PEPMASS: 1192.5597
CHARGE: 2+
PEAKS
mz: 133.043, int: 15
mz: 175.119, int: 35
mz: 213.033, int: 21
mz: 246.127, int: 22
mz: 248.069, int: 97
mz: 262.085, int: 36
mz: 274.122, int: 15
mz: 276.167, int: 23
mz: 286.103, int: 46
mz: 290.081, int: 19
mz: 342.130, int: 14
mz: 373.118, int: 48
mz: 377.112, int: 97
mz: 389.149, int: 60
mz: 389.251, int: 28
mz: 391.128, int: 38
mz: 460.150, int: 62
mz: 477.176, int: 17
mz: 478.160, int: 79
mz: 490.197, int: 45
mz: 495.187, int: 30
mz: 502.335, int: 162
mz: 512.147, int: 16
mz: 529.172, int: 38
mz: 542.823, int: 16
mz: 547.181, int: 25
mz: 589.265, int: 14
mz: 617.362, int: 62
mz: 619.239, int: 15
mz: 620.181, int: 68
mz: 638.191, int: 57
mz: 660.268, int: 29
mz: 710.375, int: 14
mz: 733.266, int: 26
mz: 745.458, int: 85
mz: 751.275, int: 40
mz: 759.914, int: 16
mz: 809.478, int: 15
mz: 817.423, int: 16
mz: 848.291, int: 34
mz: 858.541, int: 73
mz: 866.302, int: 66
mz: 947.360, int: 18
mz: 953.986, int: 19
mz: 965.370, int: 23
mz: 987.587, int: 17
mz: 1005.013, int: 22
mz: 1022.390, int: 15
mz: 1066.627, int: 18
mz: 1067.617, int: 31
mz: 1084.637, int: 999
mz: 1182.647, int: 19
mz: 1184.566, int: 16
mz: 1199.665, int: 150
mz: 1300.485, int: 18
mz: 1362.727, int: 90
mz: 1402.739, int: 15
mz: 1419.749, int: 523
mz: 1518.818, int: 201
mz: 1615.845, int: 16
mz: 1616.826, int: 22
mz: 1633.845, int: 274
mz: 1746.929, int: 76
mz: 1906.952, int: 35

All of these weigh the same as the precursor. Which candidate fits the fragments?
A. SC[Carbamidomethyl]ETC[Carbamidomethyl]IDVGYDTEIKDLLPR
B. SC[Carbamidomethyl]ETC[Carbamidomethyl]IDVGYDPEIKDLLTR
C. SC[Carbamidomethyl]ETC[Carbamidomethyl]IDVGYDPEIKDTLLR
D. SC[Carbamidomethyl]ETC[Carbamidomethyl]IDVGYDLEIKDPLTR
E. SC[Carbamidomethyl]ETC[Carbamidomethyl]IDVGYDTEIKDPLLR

B. Matched b and y ion counts: 22 for A, 29 for B, 27 for C, 24 for D and 22 for E.

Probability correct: 0.99
Peaks accounted for: {"133.043": "imm C(cam)", "175.119": "y1", "246.127": "C[Carbamidomethyl]I-28 internal", "248.069": "b2", "262.085": "TC[Carbamidomethyl] internal", "274.122": "C[Carbamidomethyl]I internal", "276.167": "y2", "290.081": "C[Carbamidomethyl]E internal", "342.130": "DPE internal", "373.118": "C[Carbamidomethyl]ET-18 internal", "377.112": "b3", "389.149": "C[Carbamidomethyl]ID internal", "389.251": "y3", "391.128": "C[Carbamidomethyl]ET internal", "460.150": "b4-18", "478.160": "b4", "490.197": "TC[Carbamidomethyl]ID internal", "502.335": "y4", "617.362": "y5", "620.181": "b5-18", "638.191": "b5", "710.375": "y12^2+", "733.266": "b6-18", "745.458": "y6", "751.275": "b6", "759.914": "y13^2+", "817.423": "y14^2+", "848.291": "b7-18", "858.541": "y7", "866.302": "b7", "947.360": "b8-18", "953.986": "y16^2+", "965.370": "b8", "987.587": "y8", "1022.390": "b9", "1066.627": "y9-18", "1067.617": "y9-17", "1084.637": "y9", "1182.647": "y10-17", "1199.665": "y10", "1300.485": "b11", "1362.727": "y11", "1419.749": "y12", "1518.818": "y13", "1615.845": "y14-18", "1616.826": "y14-17", "1633.845": "y14", "1746.929": "y15", "1906.952": "y16"}